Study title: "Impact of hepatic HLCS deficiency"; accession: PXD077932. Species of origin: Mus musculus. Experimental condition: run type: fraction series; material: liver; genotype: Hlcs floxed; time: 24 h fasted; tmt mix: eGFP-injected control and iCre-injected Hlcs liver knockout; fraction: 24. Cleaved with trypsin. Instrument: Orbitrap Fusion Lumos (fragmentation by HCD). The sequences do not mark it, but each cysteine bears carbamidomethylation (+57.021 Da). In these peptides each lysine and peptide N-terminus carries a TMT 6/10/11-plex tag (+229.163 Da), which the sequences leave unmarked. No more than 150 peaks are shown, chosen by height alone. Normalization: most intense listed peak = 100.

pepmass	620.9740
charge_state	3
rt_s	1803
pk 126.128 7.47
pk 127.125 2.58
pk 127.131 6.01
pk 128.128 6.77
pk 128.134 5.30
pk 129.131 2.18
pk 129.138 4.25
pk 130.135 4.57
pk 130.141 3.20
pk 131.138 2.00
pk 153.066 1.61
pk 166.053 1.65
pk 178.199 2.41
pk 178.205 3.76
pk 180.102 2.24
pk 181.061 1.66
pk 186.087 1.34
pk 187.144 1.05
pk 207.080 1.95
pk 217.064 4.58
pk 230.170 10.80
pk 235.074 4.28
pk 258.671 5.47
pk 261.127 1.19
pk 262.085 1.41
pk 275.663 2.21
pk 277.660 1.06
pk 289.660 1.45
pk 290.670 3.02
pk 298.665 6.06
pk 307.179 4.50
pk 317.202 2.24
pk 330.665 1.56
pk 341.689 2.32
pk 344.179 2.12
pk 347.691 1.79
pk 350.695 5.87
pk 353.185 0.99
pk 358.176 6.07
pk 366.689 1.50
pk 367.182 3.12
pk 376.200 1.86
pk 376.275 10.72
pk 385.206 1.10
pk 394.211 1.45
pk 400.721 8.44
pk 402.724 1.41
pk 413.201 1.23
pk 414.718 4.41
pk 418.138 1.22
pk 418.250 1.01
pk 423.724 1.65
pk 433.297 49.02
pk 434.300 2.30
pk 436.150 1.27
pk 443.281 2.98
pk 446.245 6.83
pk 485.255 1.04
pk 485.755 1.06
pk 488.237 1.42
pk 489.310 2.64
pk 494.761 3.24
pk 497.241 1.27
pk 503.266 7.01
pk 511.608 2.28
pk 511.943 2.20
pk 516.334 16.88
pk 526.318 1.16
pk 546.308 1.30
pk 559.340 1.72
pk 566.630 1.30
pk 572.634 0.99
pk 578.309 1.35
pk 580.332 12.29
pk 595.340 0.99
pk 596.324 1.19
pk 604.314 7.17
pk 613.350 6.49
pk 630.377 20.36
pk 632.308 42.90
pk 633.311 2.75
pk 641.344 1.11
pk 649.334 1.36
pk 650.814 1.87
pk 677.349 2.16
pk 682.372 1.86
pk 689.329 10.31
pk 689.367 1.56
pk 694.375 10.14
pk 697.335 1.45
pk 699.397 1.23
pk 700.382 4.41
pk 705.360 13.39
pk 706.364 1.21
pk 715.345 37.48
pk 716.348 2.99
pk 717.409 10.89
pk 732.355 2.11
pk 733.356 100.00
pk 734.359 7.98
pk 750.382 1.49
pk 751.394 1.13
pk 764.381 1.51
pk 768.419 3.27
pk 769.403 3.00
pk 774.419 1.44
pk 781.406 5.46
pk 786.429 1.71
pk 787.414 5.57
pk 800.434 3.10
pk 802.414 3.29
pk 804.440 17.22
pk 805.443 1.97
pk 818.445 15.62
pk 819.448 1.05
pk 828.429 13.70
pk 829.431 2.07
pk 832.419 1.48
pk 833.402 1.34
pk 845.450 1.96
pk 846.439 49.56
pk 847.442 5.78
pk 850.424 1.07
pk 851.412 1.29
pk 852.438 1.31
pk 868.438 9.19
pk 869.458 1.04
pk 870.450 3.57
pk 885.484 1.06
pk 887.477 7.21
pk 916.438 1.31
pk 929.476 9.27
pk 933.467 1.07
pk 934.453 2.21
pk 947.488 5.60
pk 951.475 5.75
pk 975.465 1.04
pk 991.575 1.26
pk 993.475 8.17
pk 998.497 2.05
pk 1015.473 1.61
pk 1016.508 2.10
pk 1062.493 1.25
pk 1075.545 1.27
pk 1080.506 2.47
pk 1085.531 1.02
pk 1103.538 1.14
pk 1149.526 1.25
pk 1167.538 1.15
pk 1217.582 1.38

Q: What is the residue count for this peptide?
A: 13 residues in total.

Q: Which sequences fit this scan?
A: SEGETIM[Oxidation]SSNM[Oxidation]GK (0.99)

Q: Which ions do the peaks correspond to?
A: y1 = 376.275, y2 = 433.297, y3 = 580.332, y3^2 = 290.670, y4 = 694.375, y4^2 = 347.691, y5 = 781.406, y6 = 868.438, y7 = 1015.473, b1 = 317.202, b2 = 446.245, b3 = 503.266, b4 = 632.308, b5 = 733.356, b6 = 846.439, b7 = 993.475, b8 = 1080.506, b9 = 1167.538, y3-CH4SO = 516.334, y3-CH4SO^2 = 258.671, y4-CH4SO = 630.377, y4-NH3 = 677.349, y5-CH4SO = 717.409, y5-NH3 = 764.381, y6-CH4SO = 804.440, y6-H2O = 850.424, y6-NH3 = 851.412, y7-CH4SO = 951.475, b3-H2O = 485.255, b5-H2O = 715.345, b6-H2O = 828.429, b7-CH4SO = 929.476, b7-H2O = 975.465, b8-CH4SO = 1016.508, b8-H2O = 1062.493, b9-CH4SO = 1103.538, b9-H2O = 1149.526, b10-CH4SO = 1217.582, a2 = 418.250, a4 = 604.314, a5 = 705.360, a6 = 818.445, int(M[Oxidation]S-CO) = 207.080, int(M[Oxidation]S-H2O) = 217.064, int(M[Oxidation]S) = 235.074, int(IM[Oxidation]) = 261.127, int(NM[Oxidation]) = 262.085, int(ETI) = 344.179, int(M[Oxidation]SSN) = 436.150, tag ion = 230.170, reporter ion = 126.128, reporter ion = 127.125, reporter ion = 127.131, reporter ion = 128.128, reporter ion = 128.134, reporter ion = 129.131, reporter ion = 129.138, reporter ion = 130.135, reporter ion = 130.141, reporter ion = 131.138, y2 iso1 = 434.300, b4 iso1 = 633.311, a5 iso1 = 706.364, b5-H2O iso1 = 716.348, b5 iso1 = 734.359, y6-CH4SO iso1 = 805.443, a6 iso1 = 819.448, b6-H2O iso1 = 829.431, b6 iso1 = 847.442

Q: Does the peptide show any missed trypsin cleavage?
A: No site was missed.

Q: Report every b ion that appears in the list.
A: b1, b2, b3, b4, b5, b6, b7, b8 and b9.

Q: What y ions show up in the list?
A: y1, y2, y3, y4, y5, y6 and y7.

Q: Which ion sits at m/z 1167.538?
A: The peak at m/z 1167.538 comes from b9, that is, the first 9 residues (SEGETIMSS), charge 1+.